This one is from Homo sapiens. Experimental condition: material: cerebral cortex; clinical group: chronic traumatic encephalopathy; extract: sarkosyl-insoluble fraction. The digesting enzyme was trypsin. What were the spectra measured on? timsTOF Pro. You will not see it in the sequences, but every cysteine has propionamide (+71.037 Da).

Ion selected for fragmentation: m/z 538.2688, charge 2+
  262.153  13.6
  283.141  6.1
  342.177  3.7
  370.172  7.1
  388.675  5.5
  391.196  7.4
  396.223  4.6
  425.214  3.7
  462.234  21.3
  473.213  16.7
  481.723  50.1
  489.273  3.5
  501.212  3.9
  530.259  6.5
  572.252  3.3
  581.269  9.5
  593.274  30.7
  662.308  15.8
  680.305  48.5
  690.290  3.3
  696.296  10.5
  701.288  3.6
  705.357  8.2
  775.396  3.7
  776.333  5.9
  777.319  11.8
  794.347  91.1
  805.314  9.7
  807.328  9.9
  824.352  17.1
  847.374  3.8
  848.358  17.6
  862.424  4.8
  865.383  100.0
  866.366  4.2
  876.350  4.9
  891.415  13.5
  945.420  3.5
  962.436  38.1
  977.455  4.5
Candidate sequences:
* LPANSMAESR: 99%
PTMs: none | Molecular formula: C43H74N14O16S | Theoretical neutral mass: 1074.5128 Da | Matched intensity: 78% | Bond coverage: 8 of 9 | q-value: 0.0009 | Protein: Plasma membrane calcium-transporting ATPase 4 (ATP2B4, P23634) | Residues: 9-18 | Protein's organism: Homo sapiens | Specificity: one end was not made by the enzyme | Residues the ladder does not order: S9-R10
Fragment ions: y2 262.15, internal PAN 283.14, internal PANS 370.17, y7-18^2 388.68, y3 391.20, b4 396.22, y4 462.23, y9-17^2 473.21, y9^2 481.72, internal PANSM 501.21, internal PANSMA 572.25, y5 593.27, y6 680.31, y7-18 776.33, y7-17 777.32, y7 794.35, y8-18 847.37, y8-17 848.36, y8 865.38, y9-17 945.42, y9 962.44